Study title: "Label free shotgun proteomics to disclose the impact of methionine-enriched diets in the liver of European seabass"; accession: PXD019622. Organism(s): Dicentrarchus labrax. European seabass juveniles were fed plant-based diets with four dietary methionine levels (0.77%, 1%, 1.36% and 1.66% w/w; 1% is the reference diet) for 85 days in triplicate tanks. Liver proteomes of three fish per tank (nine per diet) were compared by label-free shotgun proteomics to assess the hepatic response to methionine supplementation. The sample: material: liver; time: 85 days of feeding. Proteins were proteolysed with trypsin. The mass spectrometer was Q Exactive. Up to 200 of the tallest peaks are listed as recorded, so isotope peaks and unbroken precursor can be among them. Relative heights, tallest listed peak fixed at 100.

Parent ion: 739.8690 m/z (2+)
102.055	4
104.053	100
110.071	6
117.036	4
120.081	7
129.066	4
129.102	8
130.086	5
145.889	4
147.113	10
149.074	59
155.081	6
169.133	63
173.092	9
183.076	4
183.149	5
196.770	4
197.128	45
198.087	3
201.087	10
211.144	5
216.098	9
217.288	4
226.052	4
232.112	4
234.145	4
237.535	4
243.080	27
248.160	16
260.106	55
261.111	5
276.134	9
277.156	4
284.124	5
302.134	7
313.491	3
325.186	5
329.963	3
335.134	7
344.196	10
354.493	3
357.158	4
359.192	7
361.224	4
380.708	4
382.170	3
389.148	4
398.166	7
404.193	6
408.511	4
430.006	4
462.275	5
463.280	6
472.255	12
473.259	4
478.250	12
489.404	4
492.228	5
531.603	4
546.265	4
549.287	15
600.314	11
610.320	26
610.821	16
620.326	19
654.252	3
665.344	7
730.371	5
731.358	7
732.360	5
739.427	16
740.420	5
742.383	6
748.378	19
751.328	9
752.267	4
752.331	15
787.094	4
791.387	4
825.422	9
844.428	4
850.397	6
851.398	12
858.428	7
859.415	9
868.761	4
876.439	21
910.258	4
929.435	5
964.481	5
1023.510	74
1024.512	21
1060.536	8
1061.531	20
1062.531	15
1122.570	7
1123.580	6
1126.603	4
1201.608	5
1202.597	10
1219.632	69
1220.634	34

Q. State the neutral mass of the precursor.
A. Take the m/z, subtract 1.00728, multiply what remains by 2, and you get 1477.723 Da.

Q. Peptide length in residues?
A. 13 residues.

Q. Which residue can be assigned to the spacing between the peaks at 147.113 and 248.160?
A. Observed 101.047, residue mass 101.048, matched to threonine (T).

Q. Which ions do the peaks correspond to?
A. 147.113 -> y1 +K, 248.160 -> y2 +T, 478.250 -> y4 +TE, 549.287 -> y5 +A, 620.326 -> y6 +A, 748.378 -> y7 +Q, 876.439 -> y8 +Q, 1023.510 -> y9 +F, 1122.570 -> y10 +V, 1219.632 -> y11 +P, 610.320 -> y11^2+, 260.106 -> b2 +MQ, 357.158 -> b3 +P, 731.358 -> b6 +VFQ, 859.415 -> b7 +Q, 129.102 -> y1-H2O, 130.086 -> y1-NH3, 359.192 -> y3-H2O, 730.371 -> y7-H2O, 858.428 -> y8-H2O, 1201.608 -> y11-H2O, 1202.597 -> y11-NH3, 665.344 -> y12-H2O^2+, 243.080 -> b2-NH3, 232.112 -> a2, 155.081 -> internal AT-H2O, 169.133 -> internal PV-CO, 173.092 -> internal AT, 197.128 -> internal PV, 276.134 -> internal FQ, 325.186 -> internal QPV, 344.196 -> internal PVF, 404.193 -> internal FQQ, 472.255 -> internal QPVF, 600.314 -> internal PVFQQ, 102.055 -> imm(E), 104.053 -> imm(M), 120.081 -> imm(F), 261.111 -> b2 M+1, 473.259 -> internal QPVF M+1, 610.821 -> y11^2+ M+1, 732.360 -> b6 M+1, 1024.512 -> y9 M+1, 1123.580 -> y10 M+1, 1220.634 -> y11 M+1

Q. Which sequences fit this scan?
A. {"MQPVFQQAATETK": "almost certain, 99%"}
Apparently also in the isolation window: EATNPLVMQEESK [z=2] - 201.087 -> b2, 234.145 -> y2, 302.134 -> b3, 492.228 -> y4, 751.328 -> y6, 850.397 -> y7, 1060.536 -> y9